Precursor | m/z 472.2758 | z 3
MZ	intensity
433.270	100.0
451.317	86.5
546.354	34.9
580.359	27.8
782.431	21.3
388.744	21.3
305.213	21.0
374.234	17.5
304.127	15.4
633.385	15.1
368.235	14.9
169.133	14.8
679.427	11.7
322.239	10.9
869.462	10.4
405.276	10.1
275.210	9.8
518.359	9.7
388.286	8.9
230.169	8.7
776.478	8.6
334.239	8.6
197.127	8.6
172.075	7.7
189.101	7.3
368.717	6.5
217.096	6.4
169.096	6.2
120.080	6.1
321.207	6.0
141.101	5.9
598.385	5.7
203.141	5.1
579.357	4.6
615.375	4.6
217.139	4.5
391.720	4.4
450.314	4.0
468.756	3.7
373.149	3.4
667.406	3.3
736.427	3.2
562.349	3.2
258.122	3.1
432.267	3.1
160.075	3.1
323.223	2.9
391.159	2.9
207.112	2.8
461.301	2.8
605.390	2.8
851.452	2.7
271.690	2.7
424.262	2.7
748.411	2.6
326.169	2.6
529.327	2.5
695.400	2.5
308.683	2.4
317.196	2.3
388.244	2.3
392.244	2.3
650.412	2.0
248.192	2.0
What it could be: {"(+304.21)-QLSDS(-18.01)FK(+304.21)": "90%"}
Modified residues: a TMTpro tag on the N-terminus, dehydration on S5 and a TMTpro tag on K7
Chemical formula: C52[13C]14H105N11[15N]4O18
Monoisotopic mass: 1413.8113 Da
Explained intensity: 55%
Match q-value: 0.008
Observed mass: 1413.806 Da
Peak assignments:
451.317	y1+
598.385	y2+
667.406	y3+
782.431	y4+
391.720	y4++
869.462	y5+
433.270	b1+
546.354	b2+
633.385	b3+
748.411	b4+
851.452	y5-H2O+
529.327	b2-NH3+
615.375	b3-H2O+
405.276	a1+
518.359	a2+
605.390	a3+
189.101	int S(-18.01)F-CO
217.096	int S(-18.01)F
120.080	F immonium
305.213	tag ion

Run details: Sample conditions: fraction: 7. The proteins were cleaved with trypsin. Fragmentation by HCD.